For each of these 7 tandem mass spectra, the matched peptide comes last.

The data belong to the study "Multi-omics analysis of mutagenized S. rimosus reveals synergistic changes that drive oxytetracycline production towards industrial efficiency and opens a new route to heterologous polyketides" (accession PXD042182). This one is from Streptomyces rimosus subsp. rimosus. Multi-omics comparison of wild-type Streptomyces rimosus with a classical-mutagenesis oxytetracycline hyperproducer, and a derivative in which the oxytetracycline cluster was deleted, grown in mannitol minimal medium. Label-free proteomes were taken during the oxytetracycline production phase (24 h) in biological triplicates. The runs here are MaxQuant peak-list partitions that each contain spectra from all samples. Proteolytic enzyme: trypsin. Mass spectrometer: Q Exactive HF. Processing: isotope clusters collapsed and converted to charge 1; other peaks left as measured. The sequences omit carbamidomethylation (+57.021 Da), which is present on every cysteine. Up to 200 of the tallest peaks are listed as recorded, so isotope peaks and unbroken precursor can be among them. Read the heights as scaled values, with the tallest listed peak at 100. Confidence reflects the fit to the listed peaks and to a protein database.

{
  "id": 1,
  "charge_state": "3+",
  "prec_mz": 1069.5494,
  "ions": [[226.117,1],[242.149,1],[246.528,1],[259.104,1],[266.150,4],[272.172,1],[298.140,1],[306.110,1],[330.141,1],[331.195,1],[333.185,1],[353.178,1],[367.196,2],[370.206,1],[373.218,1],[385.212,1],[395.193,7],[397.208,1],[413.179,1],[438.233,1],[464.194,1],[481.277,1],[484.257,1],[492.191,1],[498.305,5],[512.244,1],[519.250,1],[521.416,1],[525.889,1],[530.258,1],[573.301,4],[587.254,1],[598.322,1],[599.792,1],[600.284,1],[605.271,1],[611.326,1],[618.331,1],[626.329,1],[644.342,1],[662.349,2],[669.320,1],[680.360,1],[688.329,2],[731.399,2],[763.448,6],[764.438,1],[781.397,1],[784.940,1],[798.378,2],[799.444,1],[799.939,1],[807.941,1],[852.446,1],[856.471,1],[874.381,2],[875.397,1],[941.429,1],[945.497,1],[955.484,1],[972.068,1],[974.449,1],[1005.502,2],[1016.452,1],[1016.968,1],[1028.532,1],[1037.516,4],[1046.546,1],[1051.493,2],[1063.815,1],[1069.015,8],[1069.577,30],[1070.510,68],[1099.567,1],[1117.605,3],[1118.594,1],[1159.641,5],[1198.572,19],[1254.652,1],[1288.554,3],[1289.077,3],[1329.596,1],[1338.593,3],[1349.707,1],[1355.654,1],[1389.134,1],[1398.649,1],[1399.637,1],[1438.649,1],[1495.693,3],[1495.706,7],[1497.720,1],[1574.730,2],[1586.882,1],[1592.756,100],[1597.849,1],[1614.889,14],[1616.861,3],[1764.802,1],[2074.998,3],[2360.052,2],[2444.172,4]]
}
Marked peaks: 272.172: y2, 373.218: y3, 573.301: y5, 688.329: y6, 1198.572: y11, 599.792: y11^2+, 1398.649: y13, 1495.706: y14, 1592.756: y15, 498.305: b4, 763.448: b7, 1159.641: b11, 1614.889: b16, 807.941: b16^2+, 856.471: b17^2+, 1117.605: b22^2+, 484.257: y4-H2O, 481.277: b4-NH3, 1597.849: b16-NH3, 226.117: PQ internal, 242.149: QL internal, 266.150: PPA internal, 298.140: PAE internal, 367.196: APPT internal, 370.206: QQL internal, 385.212: TPSV internal, 395.193: PPAE internal, 397.208: PPTT internal
Peptide: KQQLPPAPPTTPSVTAPPAEPQVGEDAETPR
Reliability: 90%
Mods: none; Elemental formula: C140H224N38O48; Precursor mass error: +0.3 ppm; Protein's organism: Streptomyces rimosus

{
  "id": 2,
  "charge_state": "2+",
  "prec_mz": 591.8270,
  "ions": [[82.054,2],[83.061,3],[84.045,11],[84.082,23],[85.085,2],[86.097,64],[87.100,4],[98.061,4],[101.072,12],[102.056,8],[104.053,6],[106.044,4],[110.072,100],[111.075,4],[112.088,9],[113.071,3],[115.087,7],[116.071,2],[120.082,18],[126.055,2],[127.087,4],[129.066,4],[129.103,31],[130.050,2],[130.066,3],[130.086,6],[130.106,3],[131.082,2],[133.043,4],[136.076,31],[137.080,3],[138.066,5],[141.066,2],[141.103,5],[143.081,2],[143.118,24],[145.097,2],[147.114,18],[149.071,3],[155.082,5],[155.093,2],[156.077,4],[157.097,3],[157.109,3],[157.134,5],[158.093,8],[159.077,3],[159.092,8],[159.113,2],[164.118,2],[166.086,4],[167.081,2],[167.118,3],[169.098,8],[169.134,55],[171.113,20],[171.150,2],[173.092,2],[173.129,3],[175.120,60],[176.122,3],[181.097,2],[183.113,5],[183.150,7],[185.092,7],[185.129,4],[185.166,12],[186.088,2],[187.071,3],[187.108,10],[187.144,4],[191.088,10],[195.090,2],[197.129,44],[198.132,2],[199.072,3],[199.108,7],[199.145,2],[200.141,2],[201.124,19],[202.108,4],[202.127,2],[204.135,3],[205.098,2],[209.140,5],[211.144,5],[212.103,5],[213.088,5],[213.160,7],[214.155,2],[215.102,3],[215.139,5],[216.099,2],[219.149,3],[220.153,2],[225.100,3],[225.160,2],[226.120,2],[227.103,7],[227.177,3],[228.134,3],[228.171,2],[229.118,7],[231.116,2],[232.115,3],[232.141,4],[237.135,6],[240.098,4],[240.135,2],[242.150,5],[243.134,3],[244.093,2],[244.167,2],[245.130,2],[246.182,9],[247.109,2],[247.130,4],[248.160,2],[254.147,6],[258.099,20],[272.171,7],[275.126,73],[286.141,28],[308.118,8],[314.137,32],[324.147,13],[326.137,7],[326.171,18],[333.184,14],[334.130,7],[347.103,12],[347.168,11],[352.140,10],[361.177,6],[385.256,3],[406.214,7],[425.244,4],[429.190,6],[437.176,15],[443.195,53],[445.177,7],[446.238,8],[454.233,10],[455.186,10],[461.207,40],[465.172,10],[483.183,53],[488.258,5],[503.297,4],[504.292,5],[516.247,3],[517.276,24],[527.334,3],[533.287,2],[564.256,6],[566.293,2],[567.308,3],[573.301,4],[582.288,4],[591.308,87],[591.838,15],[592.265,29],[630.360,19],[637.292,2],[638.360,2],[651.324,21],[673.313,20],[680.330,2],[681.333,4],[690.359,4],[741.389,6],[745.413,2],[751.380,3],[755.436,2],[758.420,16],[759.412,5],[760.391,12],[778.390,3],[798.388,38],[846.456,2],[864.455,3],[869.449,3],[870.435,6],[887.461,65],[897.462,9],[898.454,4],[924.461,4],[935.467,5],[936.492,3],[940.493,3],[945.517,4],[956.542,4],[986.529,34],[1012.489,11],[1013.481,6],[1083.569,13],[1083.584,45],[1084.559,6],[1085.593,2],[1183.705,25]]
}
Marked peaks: 175.120: y1, 347.168: y3, 446.238: y4, 517.276: y5, 630.360: y6, 758.420: y7, 887.461: y8, 986.529: y9, 1083.584: y10, 197.129: b2, 425.244: b4, 157.109: y1-H2O, 158.093: y1-NH3, 741.389: y7-NH3, 869.449: y8-H2O, 870.435: y8-NH3, 533.287: y10-H2O^2+, 169.134: a2, 228.134: AVG internal, 326.171: PVE internal, 454.233: PVEQ internal, 84.045: imm E-H2O, 86.097: imm L/I, 101.072: imm Q, 102.056: imm E, 112.088: imm R-NH3, 87.100: imm L/I isotope, 176.122: y1 isotope, 198.132: b2 isotope
Peptide: VPVEQLAVGDR
Reliability: 99%
Mods: none; Elemental formula: C51H87N15O17; Precursor mass error: -0.8 ppm; Protein's organism: Streptomyces rimosus

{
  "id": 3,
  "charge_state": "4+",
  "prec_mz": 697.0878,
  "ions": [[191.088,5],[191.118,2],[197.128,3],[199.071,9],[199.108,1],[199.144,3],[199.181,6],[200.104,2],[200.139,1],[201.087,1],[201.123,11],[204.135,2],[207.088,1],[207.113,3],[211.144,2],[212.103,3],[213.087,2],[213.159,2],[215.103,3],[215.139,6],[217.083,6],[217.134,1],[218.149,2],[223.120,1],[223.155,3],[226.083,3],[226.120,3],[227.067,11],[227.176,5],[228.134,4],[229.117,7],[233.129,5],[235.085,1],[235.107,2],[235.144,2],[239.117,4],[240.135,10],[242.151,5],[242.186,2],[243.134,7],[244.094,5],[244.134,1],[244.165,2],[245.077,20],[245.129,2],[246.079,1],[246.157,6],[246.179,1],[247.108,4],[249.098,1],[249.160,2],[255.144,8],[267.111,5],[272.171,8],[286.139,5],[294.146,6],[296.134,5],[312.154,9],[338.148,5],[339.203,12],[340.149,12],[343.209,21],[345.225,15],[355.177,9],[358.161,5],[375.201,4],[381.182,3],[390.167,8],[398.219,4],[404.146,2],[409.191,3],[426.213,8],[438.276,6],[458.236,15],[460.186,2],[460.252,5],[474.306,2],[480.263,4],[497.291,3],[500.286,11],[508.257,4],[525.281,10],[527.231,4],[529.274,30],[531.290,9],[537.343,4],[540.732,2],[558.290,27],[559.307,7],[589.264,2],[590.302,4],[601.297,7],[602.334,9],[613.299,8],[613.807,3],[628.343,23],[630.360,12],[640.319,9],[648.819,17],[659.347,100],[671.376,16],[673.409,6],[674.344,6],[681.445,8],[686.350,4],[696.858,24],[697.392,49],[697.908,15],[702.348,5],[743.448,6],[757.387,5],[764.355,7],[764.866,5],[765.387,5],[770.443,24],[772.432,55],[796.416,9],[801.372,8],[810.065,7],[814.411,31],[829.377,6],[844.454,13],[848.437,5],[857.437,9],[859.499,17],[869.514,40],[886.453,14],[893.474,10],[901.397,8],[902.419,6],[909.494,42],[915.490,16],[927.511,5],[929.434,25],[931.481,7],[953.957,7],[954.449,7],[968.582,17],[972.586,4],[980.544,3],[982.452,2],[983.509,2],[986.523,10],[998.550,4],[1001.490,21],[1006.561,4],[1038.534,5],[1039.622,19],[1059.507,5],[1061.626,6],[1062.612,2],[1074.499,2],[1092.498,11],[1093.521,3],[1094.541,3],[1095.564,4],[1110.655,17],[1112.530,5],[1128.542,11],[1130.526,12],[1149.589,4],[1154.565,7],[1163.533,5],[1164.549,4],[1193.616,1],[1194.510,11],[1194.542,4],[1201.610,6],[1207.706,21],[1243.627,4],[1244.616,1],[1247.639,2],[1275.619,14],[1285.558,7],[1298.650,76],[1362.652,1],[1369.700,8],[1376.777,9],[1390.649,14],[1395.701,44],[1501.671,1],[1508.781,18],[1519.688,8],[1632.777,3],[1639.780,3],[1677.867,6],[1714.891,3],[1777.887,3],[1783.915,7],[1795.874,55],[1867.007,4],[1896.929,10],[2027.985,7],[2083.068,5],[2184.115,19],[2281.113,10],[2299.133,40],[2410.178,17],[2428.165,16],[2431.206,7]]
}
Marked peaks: 246.157: y2, 345.225: y3, 460.252: y4, 531.290: y5, 602.334: y6, 659.347: y7, 772.432: y8, 909.494: y9, 1038.534: y10, 1201.610: y11, 601.297: y11^2+, 1298.650: y12, 1369.700: y13, 1867.007: y17, 2083.068: y19, 2184.115: y20, 2299.133: y21, 2428.165: y22, 810.065: y22^3+, 245.077: b2, 358.161: b3, 1092.498: b19^2+, 1163.533: b21^2+, 2281.113: y21-H2O, 2410.178: y22-H2O, 227.067: b2-H2O, 340.149: b3-H2O, 1285.558: b11-H2O, 217.083: a2, 200.104: GAA internal, 242.151: LGA internal, 286.139: ADV internal, 390.167: PYE internal, 246.079: b2 isotope
Peptide: EDLEDTTDRLDLAPYEHLGAADVAR
Reliability: 99%
Mods: none; Elemental formula: C118H185N33O45; Precursor mass error: +0.7 ppm; Protein's organism: Streptomyces rimosus

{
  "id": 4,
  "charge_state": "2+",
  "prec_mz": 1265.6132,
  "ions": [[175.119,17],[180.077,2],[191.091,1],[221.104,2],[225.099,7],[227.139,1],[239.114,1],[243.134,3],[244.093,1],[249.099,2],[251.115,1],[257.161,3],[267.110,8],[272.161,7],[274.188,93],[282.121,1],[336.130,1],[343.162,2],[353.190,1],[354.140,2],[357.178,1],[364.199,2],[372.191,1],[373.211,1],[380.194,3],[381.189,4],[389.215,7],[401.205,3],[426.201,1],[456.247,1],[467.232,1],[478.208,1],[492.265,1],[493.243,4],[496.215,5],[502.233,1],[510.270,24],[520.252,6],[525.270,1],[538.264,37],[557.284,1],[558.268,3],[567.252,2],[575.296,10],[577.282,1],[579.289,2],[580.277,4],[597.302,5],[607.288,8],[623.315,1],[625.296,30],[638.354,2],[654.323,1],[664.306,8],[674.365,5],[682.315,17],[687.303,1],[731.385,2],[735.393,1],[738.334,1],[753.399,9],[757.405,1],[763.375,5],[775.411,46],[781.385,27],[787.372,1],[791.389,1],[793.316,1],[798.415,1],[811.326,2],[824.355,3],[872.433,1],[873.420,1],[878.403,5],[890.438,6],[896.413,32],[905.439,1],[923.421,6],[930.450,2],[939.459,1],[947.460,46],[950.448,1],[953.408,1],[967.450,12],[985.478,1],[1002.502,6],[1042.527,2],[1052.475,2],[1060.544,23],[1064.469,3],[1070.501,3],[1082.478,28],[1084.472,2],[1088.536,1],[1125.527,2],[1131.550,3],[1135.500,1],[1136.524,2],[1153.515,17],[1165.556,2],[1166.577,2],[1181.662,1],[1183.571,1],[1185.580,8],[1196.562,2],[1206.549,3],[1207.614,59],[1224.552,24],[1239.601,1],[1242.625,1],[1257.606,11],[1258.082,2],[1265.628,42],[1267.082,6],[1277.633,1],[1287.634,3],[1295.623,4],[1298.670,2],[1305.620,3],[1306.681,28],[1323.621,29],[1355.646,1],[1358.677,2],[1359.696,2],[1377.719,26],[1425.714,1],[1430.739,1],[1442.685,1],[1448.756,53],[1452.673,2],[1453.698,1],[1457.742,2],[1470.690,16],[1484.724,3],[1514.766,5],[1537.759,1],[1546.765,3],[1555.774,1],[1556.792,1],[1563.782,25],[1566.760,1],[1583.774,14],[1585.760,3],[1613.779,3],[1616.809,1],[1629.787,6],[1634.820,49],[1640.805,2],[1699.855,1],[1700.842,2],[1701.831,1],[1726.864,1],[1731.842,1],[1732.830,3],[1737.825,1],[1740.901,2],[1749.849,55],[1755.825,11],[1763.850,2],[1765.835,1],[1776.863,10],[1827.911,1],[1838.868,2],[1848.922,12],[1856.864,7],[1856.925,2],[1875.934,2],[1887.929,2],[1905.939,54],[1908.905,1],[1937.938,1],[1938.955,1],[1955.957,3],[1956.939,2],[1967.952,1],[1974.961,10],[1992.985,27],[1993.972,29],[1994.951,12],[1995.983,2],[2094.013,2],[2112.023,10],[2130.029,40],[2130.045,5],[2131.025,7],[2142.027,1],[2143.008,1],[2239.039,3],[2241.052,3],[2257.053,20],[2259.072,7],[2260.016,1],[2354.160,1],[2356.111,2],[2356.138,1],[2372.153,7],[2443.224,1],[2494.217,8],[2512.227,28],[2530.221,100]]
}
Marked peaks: 175.119: y1, 274.188: y2, 389.215: y3, 575.296: y4, 674.365: y5, 775.411: y6, 890.438: y7, 947.460: y8, 1060.544: y9, 1207.614: y10, 1306.681: y11, 1377.719: y12, 1448.756: y13, 1563.782: y14, 1634.820: y15, 1749.849: y16, 1848.922: y17, 1905.939: y18, 1992.985: y19, 2130.029: y20, 2259.072: y21, 2372.153: y22, 272.161: b3, 401.205: b4, 538.264: b5, 625.296: b6, 682.315: b7, 781.385: b8, 896.413: b9, 967.450: b10, 1082.478: b11, 1153.515: b12, 1224.552: b13, 1323.621: b14, 1470.690: b15, 1583.774: b16, 1640.805: b17, 1755.825: b18, 1856.864: b19, 2142.027: b21, 2257.053: b22, 2356.111: b23, 257.161: y2-NH3, 372.191: y3-NH3, 557.284: y4-H2O, 558.268: y4-NH3, 757.405: y6-H2O, 872.433: y7-H2O, 873.420: y7-NH3, 1042.527: y9-H2O, 1430.739: y13-H2O, 1546.765: y14-NH3, 1616.809: y15-H2O, 1731.842: y16-H2O, 1732.830: y16-NH3, 1887.929: y18-H2O, 1974.961: y19-H2O, 2112.023: y20-H2O, 2241.052: y21-H2O, 2354.160: y22-H2O, 520.252: b5-H2O, 607.288: b6-H2O, 664.306: b7-H2O, 763.375: b8-H2O, 1064.469: b11-H2O, 1135.500: b12-H2O, 1206.549: b13-H2O, 1305.620: b14-H2O, 1452.673: b15-H2O, 1737.825: b18-H2O, 1838.868: b19-H2O, 1937.938: b20-H2O, 2239.039: b22-H2O, 373.211: a4, 510.270: a5, 597.302: a6, 654.323: a7, 939.459: a10, 1125.527: a12, 1196.562: a13, 1295.623: a14, 1442.685: a15, 1555.774: a16, 2530.221: precursor, 225.099: HS internal, 239.114: EH-CO internal, 243.134: LE internal, 249.099: EH-H2O internal, 267.110: EH internal, 282.121: HSG internal, 336.130: EHS-H2O internal, 343.162: GVDA internal, 354.140: EHS internal, 357.178: DAAV internal, 380.194: LEH internal, 381.189: HSGV internal, 502.233: DTVW internal, 1938.955: b20-H2O isotope, 1993.972: y19 isotope, 2131.025: y20 isotope
Peptide: SALEHSGVDADAAVFIGDTVWDVR
Reliability: 99%
Mods: none; Elemental formula: C111H168N30O38; Precursor mass error: -0.7 ppm; Protein's organism: Streptomyces rimosus

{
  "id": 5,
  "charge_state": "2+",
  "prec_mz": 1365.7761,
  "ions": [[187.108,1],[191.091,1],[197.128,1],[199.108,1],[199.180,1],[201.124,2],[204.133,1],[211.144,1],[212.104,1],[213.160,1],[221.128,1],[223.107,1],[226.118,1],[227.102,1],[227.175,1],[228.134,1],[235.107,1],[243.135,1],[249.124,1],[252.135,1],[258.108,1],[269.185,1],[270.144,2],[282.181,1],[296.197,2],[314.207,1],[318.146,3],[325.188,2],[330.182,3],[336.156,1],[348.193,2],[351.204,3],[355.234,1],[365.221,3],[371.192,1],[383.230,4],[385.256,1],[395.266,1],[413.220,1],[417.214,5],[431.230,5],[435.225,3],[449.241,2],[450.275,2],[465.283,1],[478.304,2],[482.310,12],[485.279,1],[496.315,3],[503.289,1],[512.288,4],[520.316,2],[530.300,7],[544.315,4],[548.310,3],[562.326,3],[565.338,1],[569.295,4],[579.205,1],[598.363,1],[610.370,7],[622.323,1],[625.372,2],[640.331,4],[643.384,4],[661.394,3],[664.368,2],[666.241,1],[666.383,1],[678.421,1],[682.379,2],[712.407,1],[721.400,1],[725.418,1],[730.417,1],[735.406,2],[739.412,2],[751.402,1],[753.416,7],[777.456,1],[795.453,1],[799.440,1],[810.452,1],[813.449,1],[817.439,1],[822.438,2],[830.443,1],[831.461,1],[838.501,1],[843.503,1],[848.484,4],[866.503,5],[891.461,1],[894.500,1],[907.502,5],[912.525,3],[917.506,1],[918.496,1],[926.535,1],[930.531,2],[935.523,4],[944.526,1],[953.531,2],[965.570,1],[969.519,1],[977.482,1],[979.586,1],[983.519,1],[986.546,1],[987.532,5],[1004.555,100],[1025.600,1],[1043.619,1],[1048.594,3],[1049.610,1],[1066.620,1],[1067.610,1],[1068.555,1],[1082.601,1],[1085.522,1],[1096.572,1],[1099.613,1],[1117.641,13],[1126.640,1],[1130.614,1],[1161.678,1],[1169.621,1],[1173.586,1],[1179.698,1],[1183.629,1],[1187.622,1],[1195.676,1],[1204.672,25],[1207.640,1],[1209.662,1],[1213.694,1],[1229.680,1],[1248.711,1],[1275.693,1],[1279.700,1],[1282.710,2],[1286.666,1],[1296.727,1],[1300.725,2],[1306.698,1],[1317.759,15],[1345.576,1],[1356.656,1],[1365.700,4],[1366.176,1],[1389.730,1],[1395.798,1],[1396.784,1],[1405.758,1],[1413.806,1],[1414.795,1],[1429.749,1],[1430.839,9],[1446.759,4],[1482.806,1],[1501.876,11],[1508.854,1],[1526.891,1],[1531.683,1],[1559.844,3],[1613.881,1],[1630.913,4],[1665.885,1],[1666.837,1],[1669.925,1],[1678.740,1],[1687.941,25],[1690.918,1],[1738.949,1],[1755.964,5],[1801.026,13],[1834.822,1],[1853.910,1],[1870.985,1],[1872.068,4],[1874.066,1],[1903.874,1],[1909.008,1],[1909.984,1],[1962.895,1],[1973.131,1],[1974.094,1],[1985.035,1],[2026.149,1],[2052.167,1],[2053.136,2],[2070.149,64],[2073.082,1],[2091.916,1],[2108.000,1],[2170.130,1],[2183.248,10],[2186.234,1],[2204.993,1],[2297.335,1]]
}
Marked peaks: 385.256: y3, 482.310: y4, 610.370: y5, 739.412: y6, 810.452: y7, 907.502: y8, 1004.555: y9, 1117.641: y10, 1204.672: y11, 1317.759: y12, 1430.839: y13, 1501.876: y14, 1630.913: y15, 1687.941: y16, 1801.026: y17, 1872.068: y18, 2070.149: y20, 2183.248: y21, 201.124: b2, 348.193: b3, 435.225: b4, 548.310: b5, 661.394: b6, 930.531: b9, 1043.619: b10, 1229.680: b12, 1300.725: b13, 1413.806: b14, 1526.891: b15, 465.283: y4-NH3, 721.400: y6-H2O, 986.546: y9-H2O, 987.532: y9-NH3, 1613.881: y15-NH3, 1669.925: y16-H2O, 2052.167: y20-H2O, 2053.136: y20-NH3, 330.182: b3-H2O, 417.214: b4-H2O, 530.300: b5-H2O, 643.384: b6-H2O, 912.525: b9-H2O, 1025.600: b10-H2O, 1282.710: b13-H2O, 1395.798: b14-H2O, 520.316: a5, 199.108: PT internal, 199.180: IL-CO internal, 211.144: LP internal, 221.128: TF-CO internal, 226.118: QP internal, 227.175: IL internal, 235.107: FS internal, 249.124: TF internal, 252.135: PTA-H2O internal, 258.108: EQ internal, 270.144: PTA internal, 296.197: SIL-H2O internal, 314.207: SIL internal, 318.146: TFS-H2O internal, 336.156: TFS internal, 371.192: ALGE internal, 383.230: LPTA internal, 449.241: TFSI internal, 569.295: PTALGE internal
Peptide: VTFSILPTALGEALLSLPPAEQPPLR
Reliability: 99%
Mods: none; Elemental formula: C127H208N30O36; Precursor mass error: +0.3 ppm; Protein's organism: Streptomyces rimosus

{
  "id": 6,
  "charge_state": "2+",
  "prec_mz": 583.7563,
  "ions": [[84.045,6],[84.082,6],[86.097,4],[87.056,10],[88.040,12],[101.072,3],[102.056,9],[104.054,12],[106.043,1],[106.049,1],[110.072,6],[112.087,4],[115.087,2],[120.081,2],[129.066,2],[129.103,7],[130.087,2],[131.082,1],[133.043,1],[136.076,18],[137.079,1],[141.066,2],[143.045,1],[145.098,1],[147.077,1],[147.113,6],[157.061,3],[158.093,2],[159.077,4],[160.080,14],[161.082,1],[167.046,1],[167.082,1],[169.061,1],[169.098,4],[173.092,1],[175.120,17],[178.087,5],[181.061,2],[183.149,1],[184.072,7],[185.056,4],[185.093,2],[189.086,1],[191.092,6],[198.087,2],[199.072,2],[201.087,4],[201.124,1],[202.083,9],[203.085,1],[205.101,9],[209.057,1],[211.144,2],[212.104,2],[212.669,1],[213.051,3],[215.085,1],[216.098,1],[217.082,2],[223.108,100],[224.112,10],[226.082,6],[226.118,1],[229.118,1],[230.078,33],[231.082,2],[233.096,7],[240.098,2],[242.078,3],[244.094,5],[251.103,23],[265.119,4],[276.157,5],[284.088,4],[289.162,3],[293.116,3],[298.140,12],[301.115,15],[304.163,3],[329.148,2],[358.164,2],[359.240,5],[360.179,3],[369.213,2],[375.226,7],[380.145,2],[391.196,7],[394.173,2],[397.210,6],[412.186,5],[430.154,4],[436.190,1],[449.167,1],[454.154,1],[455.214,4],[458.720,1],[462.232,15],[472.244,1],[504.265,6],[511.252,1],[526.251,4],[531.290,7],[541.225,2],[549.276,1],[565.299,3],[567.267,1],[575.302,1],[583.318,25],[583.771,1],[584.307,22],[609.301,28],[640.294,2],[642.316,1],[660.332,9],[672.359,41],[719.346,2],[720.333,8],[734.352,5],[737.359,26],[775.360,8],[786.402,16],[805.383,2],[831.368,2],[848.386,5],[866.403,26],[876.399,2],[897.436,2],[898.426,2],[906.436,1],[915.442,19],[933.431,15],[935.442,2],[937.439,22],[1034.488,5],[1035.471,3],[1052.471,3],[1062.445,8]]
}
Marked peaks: 175.120: y1, 304.163: y2, 391.196: y3, 462.232: y4, 609.301: y5, 737.359: y6, 866.403: y7, 937.439: y8, 1052.471: y9, 230.078: b2, 301.115: b3, 430.154: b4, 158.093: y1-NH3, 719.346: y6-H2O, 720.333: y6-NH3, 360.179: y6-H2O^2+, 848.386: y7-H2O, 213.051: b2-NH3, 284.088: b3-NH3, 87.056: a1, 202.083: a2, 329.148: AEQ internal, 84.045: imm E-H2O, 88.040: imm D, 101.072: imm Q, 102.056: imm E, 112.087: imm R-NH3, 120.081: imm F, 203.085: a2 isotope, 231.082: b2 isotope
Peptide: NDAEQFASER
Reliability: 99%
Mods: none; Elemental formula: C47H71N15O20; Precursor mass error: -1.7 ppm; Protein's organism: Streptomyces rimosus

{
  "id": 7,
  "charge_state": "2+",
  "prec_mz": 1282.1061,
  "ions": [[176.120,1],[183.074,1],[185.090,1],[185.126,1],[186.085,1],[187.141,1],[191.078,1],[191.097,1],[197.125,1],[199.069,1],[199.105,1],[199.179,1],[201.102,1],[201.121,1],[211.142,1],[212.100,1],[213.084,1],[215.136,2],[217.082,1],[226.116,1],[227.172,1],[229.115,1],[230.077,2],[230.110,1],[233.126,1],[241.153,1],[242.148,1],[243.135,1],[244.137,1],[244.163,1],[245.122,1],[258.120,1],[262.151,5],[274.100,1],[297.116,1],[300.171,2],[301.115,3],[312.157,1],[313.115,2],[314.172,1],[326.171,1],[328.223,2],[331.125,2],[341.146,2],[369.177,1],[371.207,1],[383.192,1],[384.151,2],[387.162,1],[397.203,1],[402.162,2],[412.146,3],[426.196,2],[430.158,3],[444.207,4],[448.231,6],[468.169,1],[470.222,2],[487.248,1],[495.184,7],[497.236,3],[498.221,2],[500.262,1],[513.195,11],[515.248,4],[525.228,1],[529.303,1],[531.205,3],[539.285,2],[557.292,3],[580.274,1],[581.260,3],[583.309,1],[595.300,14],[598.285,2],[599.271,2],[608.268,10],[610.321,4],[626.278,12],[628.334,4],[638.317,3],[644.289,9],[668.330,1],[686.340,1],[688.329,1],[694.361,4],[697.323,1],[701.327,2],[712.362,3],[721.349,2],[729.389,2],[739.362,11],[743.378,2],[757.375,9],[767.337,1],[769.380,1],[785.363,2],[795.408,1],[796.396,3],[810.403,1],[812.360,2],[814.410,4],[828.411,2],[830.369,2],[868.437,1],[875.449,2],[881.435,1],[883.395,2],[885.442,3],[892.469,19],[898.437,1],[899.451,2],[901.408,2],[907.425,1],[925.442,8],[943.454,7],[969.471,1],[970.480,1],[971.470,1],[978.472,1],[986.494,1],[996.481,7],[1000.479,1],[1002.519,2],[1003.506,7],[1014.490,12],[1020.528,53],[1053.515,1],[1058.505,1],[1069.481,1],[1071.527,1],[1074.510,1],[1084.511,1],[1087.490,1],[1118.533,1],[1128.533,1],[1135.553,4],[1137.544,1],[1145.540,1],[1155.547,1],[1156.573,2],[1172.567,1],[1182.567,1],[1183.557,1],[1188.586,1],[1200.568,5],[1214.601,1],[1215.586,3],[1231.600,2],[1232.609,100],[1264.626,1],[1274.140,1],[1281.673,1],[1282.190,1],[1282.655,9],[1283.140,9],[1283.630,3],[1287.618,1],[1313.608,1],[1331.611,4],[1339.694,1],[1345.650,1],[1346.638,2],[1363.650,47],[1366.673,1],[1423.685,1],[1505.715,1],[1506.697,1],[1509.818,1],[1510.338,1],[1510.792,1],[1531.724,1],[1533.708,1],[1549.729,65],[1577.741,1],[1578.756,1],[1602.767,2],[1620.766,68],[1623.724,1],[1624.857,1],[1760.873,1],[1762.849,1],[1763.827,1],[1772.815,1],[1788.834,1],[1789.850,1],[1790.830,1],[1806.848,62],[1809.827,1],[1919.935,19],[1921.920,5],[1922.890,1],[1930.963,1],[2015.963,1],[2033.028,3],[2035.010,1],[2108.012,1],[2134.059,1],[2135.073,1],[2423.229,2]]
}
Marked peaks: 262.151: y2, 448.231: y3, 595.300: y4, 892.469: y7, 1020.528: y8, 1135.553: y9, 1232.609: y10, 1363.650: y11, 1549.729: y12, 1620.766: y13, 1806.848: y14, 1919.935: y15, 2033.028: y16, 2134.059: y17, 430.158: b5, 531.205: b6, 644.289: b7, 757.375: b8, 943.454: b9, 1014.490: b10, 1200.568: b11, 1331.611: b12, 245.122: y2-NH3, 875.449: y7-NH3, 1002.519: y8-H2O, 1003.506: y8-NH3, 1118.533: y9-NH3, 1214.601: y10-H2O, 1215.586: y10-NH3, 1345.650: y11-H2O, 1531.724: y12-H2O, 1602.767: y13-H2O, 1788.834: y14-H2O, 183.074: b2-H2O, 297.116: b4-H2O, 412.146: b5-H2O, 513.195: b6-H2O, 626.278: b7-H2O, 739.362: b8-H2O, 925.442: b9-H2O, 996.481: b10-H2O, 1182.567: b11-H2O, 1313.608: b12-H2O, 402.162: a5, 986.494: a10, 217.082: DT internal, 230.077: GGD internal, 300.171: LW internal, 301.115: AGGD internal, 328.223: TLL internal, 331.125: GGDT internal, 341.146: PDQ internal, 371.207: LWA internal, 444.207: WAW internal, 557.292: LWAW internal, 638.317: PDQPTV internal, 1789.850: y14-H2O isotope, 2135.073: y17 isotope
Peptide: EAGGDTLLWAWMPDQPTVFWSR
Reliability: 99%
Mods: none; Elemental formula: C119H167N29O33S; Precursor mass error: -1.0 ppm; Protein's organism: Streptomyces rimosus